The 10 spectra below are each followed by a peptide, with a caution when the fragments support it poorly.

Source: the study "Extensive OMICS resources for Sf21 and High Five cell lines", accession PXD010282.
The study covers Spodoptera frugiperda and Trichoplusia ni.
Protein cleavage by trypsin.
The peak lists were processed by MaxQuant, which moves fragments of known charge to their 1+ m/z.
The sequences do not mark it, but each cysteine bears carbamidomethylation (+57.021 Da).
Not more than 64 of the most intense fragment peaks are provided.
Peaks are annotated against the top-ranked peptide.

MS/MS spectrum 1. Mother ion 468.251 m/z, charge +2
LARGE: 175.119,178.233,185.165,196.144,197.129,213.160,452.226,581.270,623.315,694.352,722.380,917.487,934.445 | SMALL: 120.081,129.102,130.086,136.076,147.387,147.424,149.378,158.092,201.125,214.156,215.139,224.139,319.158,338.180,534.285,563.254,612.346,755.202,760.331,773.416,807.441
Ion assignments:
- 175.119: y1
- 338.180: y2
- 452.226: y3
- 581.270: y4
- 694.352: y5
- 807.441: y6
- 158.092: y1-NH3
- 563.254: y4-H2O
- 224.139: b2-H2O
- 214.156: a2
- 136.076: imm. Y
Peptide candidates:
* QLLENYR, very strong
Bonds covered: 6 of 6 | Order not fixed by the main ion series: none

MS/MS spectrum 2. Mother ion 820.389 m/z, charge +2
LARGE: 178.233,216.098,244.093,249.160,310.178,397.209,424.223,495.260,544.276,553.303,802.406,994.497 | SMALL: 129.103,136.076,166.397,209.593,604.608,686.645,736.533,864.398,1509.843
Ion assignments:
- 424.223: y3
- 495.260: y4
- 994.497: y9
- 244.093: b2
- 129.103: y1-H2O
- 216.098: a2
- 136.076: imm. Y
Peptide candidates:
* NEMSAINANTVAYNK, strong
Bonds covered: 4 of 14 | Order not fixed by the main ion series: N1-E2, M3-I6, N7-V11, Y13-K15

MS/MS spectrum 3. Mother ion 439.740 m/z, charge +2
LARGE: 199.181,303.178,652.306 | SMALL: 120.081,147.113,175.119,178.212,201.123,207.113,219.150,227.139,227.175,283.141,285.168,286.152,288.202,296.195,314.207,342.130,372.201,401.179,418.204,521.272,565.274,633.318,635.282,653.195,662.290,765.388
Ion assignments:
- 175.119: y1
- 418.204: y3
- 565.274: y4
- 283.141: y4^2+
- 652.306: y5
- 765.388: y6
- 227.175: b2
- 314.207: b3
- 401.179: y3-NH3
- 635.282: y5-NH3
- 296.195: b3-H2O
- 199.181: a2
- 201.123: IS internal
- 120.081: imm. F
Peptide candidates:
* IISFQDR, weak
* IISFDQR, weak
The order of two neighbouring residues is in doubt.

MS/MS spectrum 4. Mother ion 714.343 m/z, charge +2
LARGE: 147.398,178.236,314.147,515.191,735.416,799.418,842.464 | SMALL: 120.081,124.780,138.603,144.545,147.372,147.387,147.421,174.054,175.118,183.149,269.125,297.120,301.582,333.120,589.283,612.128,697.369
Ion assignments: none made
Peptide candidates: no peptide assigned

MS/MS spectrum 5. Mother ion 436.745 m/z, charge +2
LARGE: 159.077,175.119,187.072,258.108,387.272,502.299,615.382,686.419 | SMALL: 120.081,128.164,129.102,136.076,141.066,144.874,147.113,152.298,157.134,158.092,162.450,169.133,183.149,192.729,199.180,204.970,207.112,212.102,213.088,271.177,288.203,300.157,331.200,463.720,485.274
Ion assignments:
- 175.119: y1
- 288.203: y2
- 387.272: y3
- 502.299: y4
- 615.382: y5
- 686.419: y6
- 187.072: b2
- 258.108: b3
- 158.092: y1-NH3
- 271.177: y2-NH3
- 485.274: y4-NH3
- 159.077: a2
- 300.157: AID internal
Peptide candidates:
* DAAIDVIR, strong
Bonds covered: 6 of 7 | Order not fixed by the main ion series: D1-A2

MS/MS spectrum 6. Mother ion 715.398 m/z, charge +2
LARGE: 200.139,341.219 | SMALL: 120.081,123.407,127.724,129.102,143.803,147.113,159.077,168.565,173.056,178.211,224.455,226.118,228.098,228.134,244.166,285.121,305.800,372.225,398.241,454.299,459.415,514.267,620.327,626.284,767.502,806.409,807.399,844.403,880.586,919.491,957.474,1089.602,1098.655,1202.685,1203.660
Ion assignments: none made
Peptide candidates: unassigned

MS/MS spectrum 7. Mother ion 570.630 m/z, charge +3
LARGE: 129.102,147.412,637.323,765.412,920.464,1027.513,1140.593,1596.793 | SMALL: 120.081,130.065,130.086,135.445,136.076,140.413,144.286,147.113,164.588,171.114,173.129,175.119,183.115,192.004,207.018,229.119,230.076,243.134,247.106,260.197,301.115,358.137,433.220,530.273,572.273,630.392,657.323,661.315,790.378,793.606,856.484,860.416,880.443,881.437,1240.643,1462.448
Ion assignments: none made
Peptide candidates: unidentified

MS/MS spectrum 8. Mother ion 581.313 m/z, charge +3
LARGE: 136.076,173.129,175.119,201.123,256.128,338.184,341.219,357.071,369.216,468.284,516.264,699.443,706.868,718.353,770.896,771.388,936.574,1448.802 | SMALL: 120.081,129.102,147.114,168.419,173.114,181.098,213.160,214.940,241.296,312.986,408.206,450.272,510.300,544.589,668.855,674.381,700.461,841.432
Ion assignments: none made
Peptide candidates: not identified

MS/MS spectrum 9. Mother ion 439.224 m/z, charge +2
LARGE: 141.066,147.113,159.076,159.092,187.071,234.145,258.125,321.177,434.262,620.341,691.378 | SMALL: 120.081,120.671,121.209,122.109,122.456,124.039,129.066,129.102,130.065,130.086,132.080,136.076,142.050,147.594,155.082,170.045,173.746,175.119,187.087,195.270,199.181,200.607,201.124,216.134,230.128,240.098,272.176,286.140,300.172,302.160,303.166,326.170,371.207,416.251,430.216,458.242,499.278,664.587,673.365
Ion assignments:
- 147.113: y1
- 234.145: y2
- 321.177: y3
- 434.262: y4
- 620.341: y5
- 691.378: y6
- 187.071: b2
- 129.102: y1-H2O
- 130.086: y1-NH3
- 216.134: y2-H2O
- 303.166: y3-H2O
- 416.251: y4-H2O
- 302.160: y5-NH3^2+
- 673.365: y6-H2O
- 240.098: b3-H2O
- 159.076: a2
- 430.216: precursor-H2O^2+
- 201.124: IS internal
- 230.128: AW-CO internal
- 258.125: AW internal
- 272.176: WI-CO internal
- 300.172: WI internal
- 371.207: AWI internal
- 458.242: AWIS internal
- 159.092: imm. W
Peptide candidates:
* GEAWISSK, very strong
Bonds covered: 6 of 7 | Order not fixed by the main ion series: G1-E2

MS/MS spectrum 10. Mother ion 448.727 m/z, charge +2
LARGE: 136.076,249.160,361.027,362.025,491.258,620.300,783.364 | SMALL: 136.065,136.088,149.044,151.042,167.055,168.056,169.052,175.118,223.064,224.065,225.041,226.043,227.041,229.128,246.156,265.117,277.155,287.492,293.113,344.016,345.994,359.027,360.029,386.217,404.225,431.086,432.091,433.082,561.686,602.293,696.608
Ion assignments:
- 175.118: y1
- 246.156: y2
- 404.225: y4
- 491.258: y5
- 620.300: y6
- 783.364: y7
- 277.155: b2
- 229.128: y2-NH3
- 386.217: y4-H2O
- 602.293: y6-H2O
- 249.160: a2
- 265.117: YE-CO internal
- 293.113: YE internal
- 136.076: imm. Y
Peptide candidates:
* LYESSAAR, strong
Bonds covered: 6 of 7 | Order not fixed by the main ion series: S5-A6